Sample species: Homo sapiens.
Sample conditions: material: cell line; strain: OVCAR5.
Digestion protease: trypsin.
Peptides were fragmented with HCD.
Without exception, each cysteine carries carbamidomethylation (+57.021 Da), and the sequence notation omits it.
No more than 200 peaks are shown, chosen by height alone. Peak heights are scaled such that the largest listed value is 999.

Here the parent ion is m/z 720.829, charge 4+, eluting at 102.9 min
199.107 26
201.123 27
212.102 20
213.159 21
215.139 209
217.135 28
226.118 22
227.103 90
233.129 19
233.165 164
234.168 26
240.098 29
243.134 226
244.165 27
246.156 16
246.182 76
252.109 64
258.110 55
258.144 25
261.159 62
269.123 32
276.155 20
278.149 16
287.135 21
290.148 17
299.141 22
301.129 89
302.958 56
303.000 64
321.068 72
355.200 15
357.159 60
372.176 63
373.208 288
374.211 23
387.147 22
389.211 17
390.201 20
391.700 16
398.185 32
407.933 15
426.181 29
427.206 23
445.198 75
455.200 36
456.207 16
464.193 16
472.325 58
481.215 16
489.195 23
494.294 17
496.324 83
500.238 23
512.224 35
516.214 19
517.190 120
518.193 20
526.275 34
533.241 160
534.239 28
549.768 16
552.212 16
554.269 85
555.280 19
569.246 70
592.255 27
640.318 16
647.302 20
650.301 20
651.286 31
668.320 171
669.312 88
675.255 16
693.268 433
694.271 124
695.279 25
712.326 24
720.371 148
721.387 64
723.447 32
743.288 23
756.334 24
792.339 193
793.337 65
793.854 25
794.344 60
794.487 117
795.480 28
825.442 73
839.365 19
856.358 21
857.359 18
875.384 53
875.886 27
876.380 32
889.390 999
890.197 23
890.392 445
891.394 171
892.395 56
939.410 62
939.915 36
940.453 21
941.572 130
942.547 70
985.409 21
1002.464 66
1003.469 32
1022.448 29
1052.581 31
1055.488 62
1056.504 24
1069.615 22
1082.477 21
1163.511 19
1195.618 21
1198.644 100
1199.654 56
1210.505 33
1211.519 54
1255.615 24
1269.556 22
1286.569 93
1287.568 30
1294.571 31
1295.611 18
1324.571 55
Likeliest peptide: VGPYHNPQETYHYYQLPVCCPEK selected as M+1
Chance of being right: 90%
Modified residues: only the fixed ones; Molecular formula: C130H183N33O38S2; Calculated mass: 2878.2843 Da; Intensity explained: 61%; Bonds covered: 13 of 22; Protein: Transmembrane 9 superfamily member 1 (TM9SF1, O15321); Location: 49-71; Taxon: Homo sapiens; Precursor neutral mass: 2879.287 Da (M+1 peak); Residues the ladder does not order: V1-H5, P7-Y11, E22-K23
Annotated peaks:
889.390 y7
890.392 y7 M+1
693.268 y5
373.208 y3
792.339 y6
891.394 y7 M+2
668.320 b6
533.241 y4
694.271 y5 M+1
517.190 int(PVCC)
1286.569 b11
227.103 int(PE)
301.129 int(YH)
554.269 b5
445.198 y7++
321.068 int(CC)
1002.464 y8
793.337 y6 M+1
252.109 int(HN)
939.410 b15++
794.344 y6 M+2
357.159 int(PVC)
892.395 y7 M+3
258.110 int(QE)
875.384 b14++
455.200 int(GPYH)
939.915 b15++ M+1
512.224 int(PYHN)
526.275 a5
1003.469 y8 M+1
398.185 int(PYH)
876.380 b14++ M+2
651.286 b6-NH3
1287.568 b11 M+1
240.098 int(QE-H2O)
534.239 y4 M+1
875.886 b14++ M+1
199.107 int(PE-CO)
695.279 y5 M+2
258.144 y2-H2O
793.854 b13++
756.334 int(PQETYH)
712.326 b12++
374.211 y3 M+1
743.288 int(PVCCPE)
226.118 int(PQ)
1269.556 b11-NH3
650.301 b6-H2O
212.102 int(NP)
518.193 int(PVCC) M+1
276.155 y2
647.302 y10++
516.214 y4-NH3
1163.511 y18++
640.318 a6
456.207 int(PQET)
464.193 int(YHY)
675.255 y5-H2O
355.200 y3-H2O